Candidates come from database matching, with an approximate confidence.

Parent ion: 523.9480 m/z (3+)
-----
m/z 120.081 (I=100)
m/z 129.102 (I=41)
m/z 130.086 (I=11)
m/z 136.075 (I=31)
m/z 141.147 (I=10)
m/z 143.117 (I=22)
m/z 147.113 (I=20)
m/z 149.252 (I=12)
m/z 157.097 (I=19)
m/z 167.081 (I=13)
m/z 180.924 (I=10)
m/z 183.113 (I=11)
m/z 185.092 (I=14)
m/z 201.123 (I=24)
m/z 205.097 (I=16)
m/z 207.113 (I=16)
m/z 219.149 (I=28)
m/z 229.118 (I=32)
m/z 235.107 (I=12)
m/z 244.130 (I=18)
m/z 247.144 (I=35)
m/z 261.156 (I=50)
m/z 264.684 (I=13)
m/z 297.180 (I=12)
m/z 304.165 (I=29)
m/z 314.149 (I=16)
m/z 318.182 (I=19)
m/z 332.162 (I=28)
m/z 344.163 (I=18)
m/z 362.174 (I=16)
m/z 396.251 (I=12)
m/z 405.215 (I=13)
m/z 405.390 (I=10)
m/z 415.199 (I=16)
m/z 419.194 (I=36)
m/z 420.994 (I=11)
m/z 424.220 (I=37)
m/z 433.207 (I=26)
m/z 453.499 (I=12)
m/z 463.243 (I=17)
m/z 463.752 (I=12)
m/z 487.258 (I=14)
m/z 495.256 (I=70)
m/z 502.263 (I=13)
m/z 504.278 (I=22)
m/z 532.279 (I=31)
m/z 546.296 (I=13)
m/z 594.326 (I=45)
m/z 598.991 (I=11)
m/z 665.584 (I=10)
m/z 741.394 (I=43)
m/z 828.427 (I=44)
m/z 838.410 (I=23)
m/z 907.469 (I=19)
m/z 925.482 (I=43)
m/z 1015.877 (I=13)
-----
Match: LDVFGIPSFVAYNK, 0.99
PTMs: none
Formula: C76H112N16O20
Theoretical neutral mass: 1568.8239 Da
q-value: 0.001
Measured neutral mass: 1568.822 Da
Annotation:
imm F	120.08
y4	495.26
y2	261.16
y5	594.33
y7	828.43
y8	925.48
y6	741.39
y1-H2O	129.10
y3	424.22
DVFG internal	419.19
VF internal	247.14
b2	229.12
imm Y	136.08
b5	532.28
VFG internal	304.17
PSF internal	332.16
VF-CO internal	219.15
a2	201.12
y1	147.11
PS-CO internal	157.10
y8-H2O	907.47
FGI internal	318.18
y2-NH3	244.13
y8++	463.24
SF-CO internal	207.11
FG internal	205.10
PSF-H2O internal	314.15
DVF internal	362.17
PS internal	185.09
SFVA internal	405.22
PS-H2O internal	167.08
SF internal	235.11
y1-NH3	130.09

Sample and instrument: Proteins were proteolysed with trypsin. Note that the data were acquired on Q Exactive HF with HCD fragmentation.